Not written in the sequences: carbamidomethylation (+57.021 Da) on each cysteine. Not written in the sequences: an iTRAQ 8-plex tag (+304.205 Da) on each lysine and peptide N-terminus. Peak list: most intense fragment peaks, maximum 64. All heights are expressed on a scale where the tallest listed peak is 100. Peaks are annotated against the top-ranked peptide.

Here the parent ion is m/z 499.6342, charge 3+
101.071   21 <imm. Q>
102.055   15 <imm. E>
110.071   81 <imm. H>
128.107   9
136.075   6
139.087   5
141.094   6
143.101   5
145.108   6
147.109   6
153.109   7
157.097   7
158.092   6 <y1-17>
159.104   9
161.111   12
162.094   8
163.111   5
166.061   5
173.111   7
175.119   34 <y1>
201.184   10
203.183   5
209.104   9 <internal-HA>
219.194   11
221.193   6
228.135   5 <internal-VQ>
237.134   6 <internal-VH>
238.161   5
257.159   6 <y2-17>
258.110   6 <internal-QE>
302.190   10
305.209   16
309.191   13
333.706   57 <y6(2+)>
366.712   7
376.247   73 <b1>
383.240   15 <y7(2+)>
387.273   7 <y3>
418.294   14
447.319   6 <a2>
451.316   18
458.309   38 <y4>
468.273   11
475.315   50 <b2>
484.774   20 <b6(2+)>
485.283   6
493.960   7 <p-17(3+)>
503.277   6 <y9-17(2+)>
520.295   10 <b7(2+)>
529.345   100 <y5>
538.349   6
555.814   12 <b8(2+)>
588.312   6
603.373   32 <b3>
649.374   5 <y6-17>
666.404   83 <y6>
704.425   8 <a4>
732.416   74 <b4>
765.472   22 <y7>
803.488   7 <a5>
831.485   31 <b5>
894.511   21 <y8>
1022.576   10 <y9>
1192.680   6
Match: AVQEVHAALVR
Estimated confidence: firm, 99%
Error: +2.0 ppm; Intensity explained: 78%; Cleavages seen: 9 of 10; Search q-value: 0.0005; Protein's organism: Phaeodactylum tricornutum; Neutral mass: 1495.881 Da; Order taken from the database: L9-V10

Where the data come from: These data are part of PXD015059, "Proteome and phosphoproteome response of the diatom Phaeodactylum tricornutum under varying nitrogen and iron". Biological source: Phaeodactylum tricornutum. Sample details: material: cells. Proteolytic enzyme: trypsin. Instrument of acquisition: LTQ Orbitrap Velos.